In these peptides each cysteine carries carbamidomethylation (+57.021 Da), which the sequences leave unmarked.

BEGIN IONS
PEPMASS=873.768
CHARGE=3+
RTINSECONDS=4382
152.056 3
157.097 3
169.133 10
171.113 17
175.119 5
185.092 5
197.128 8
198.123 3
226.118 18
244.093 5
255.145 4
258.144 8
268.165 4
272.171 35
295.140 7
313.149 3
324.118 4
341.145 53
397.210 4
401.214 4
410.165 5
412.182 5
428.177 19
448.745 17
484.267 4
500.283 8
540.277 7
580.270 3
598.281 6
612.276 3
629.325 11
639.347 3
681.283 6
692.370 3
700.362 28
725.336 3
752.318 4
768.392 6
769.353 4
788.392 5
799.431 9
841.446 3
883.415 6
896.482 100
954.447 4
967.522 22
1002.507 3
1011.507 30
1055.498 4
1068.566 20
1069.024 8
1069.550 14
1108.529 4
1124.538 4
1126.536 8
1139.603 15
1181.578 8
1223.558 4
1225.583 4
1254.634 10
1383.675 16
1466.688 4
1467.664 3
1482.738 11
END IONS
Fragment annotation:
- internal SP-CO, 157.097
- internal PV-CO, 169.133
- b2, 171.113
- y1, 175.119
- internal SP, 185.092
- internal PV, 197.128
- internal PQ-CO, 198.123
- internal PQ, 226.118
- internal QD, 244.093
- y2-NH3, 255.145
- b3, 258.144
- internal APV, 268.165
- y2, 272.171
- internal SPQ-H2O, 295.140
- internal SPQ, 313.149
- internal PQD, 341.145
- internal PVAE, 397.210
- y3, 401.214
- internal QDPA, 412.182
- internal SPQD, 428.177
- y8^2, 448.745
- y9^2, 484.267
- y4, 500.283
- internal PAGDAK, 540.277
- b6-H2O, 580.270
- b6, 598.281
- y5, 629.325
- y6, 700.362
- y7, 799.431
- y16^2, 841.446
- y8, 896.482
- y9, 967.522
- y20-H2O^2, 1002.507
- y20^2, 1011.507
- y10, 1068.566
- y21^2, 1069.024
- y22-NH3^2, 1124.538
- y11, 1139.603
- y23^2, 1181.578
- y12, 1254.634
- y13, 1383.675
- y14, 1482.738
First choice: VASPQDPAGDAKVEDATAPVAEVEPR
Est. probability: 0.99
PTMs: none | Matched intensity: 84% | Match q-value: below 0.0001 | Protein match: NDP-polyphosphate phosphotransferase 2 (ppk2, Q5LU04) | Protein positions: 27-52 | Protein's organism: Ruegeria pomeroyi | Order taken from the database: V1-A2, P4-Q5, P7-D10, A11-K12

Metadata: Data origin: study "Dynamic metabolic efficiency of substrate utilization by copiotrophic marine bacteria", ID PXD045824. Species in the dataset: Alteromonas macleodii and Ruegeria pomeroyi DSS-3. Recorded for this sample: strain: DSS-3; material: cells; medium: glucose + acetate. Enzyme: trypsin. Instrument for these spectra: Orbitrap Fusion.